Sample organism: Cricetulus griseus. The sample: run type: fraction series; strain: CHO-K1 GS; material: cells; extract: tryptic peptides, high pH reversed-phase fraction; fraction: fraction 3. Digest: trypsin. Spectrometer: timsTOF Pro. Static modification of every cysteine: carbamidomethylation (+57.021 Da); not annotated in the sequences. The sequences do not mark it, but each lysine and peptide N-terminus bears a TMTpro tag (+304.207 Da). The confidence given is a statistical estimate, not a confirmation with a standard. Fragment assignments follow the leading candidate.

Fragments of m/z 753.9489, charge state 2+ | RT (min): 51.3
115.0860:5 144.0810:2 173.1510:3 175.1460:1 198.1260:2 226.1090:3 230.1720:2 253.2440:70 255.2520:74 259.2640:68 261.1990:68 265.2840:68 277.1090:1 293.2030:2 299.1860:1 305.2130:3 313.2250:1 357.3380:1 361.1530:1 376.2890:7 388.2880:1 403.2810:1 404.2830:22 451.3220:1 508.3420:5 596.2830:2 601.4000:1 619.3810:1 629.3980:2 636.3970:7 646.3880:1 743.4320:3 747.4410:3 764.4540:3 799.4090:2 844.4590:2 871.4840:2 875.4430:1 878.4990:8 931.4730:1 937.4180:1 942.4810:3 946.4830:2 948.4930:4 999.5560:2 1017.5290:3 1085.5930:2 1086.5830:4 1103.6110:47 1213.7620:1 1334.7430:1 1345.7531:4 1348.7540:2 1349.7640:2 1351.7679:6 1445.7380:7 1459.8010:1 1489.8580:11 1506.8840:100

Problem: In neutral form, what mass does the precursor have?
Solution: 1505.883 Da, found by subtracting 1.00728 from the m/z and multiplying the difference by 2.

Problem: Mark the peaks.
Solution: whole tag = 305.21, a1 = 376.29, b1 = 404.28, y1 = 451.32, y2 = 508.34, a3 = 601.40, y3-NH3 = 619.38, b3 = 629.40, y3 = 636.40, b4 = 743.43, y4-NH3 = 747.44, y4 = 764.45, b5 = 871.48, y5 = 878.50, b6 = 999.56, y7-NH3 = 1086.58, y7 = 1103.61, parent = 1506.88

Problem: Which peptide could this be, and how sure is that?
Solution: VPQNQQGK (99%)

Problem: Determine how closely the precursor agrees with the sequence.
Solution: The m/z should be 753.9478 in theory, so the error is +1.4 ppm.

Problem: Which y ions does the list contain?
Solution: y1, y2, y3, y4, y5 and y7.

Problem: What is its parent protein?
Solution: Nucleolin (Ncl, A0A8C2QPD9), residues 515 to 522 (shared; other genes: 3).